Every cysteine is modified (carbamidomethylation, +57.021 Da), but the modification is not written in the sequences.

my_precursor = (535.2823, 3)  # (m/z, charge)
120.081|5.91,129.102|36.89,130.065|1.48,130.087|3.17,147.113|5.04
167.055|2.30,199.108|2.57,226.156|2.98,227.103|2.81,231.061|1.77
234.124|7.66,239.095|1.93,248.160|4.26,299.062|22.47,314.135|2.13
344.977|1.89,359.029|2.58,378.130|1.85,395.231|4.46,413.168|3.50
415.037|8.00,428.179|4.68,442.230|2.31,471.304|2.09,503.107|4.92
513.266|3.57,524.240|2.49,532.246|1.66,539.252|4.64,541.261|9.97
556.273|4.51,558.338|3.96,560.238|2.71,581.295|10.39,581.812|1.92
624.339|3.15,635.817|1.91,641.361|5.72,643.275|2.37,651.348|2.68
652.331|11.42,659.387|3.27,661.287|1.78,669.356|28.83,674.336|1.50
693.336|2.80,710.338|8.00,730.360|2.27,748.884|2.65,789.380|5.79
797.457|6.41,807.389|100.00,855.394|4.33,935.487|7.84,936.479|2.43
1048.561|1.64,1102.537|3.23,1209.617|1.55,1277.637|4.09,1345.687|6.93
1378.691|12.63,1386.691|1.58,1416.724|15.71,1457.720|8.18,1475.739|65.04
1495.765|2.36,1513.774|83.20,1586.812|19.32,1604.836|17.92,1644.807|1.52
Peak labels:
120.081: imm. F
129.102: y1-18
130.087: y1-17
147.113: y1
199.108: internal-PT
226.156: b2
227.103: internal-PE
248.160: y2
314.135: internal-PTD
395.231: y3
413.168: internal-PEGE
428.179: internal-PTDN
442.230: b4
539.252: b5-17
541.261: internal-PTDNL
556.273: b5
560.238: internal-PEGEF
581.295: y5
581.812: y10^2+
641.361: a6
651.348: b6-18
652.331: b6-17
661.287: internal-PEGEFT
669.356: b6
710.338: y6
789.380: y7-18
797.457: b7
807.389: y7
935.487: y8
1048.561: y9
1209.617: b11
1277.637: y11
1378.691: y12
1457.720: b13
1475.739: y13
Best candidate: KPTDNLKPEGEFTK
Estimated confidence: 0.99
Modifications: none | Formula: C71H114N18O24 | Matched intensity: 61% | Bonds covered: 12 of 13 | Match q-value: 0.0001 | Precursor neutral mass: 1602.825 Da | Order not shown by the fragments: G10-E11

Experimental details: Species listed for the study: Spodoptera frugiperda and Trichoplusia ni. Sample conditions: strain: High Five; material: cells; extract: tryptic peptides, high pH reversed-phase prefractionated; method: MaxQuant Andromeda peak list, HCD FTMS. Protease used: trypsin. Multiply charged fragments may be listed at their singly charged m/z, since the data were charge-deconvoluted.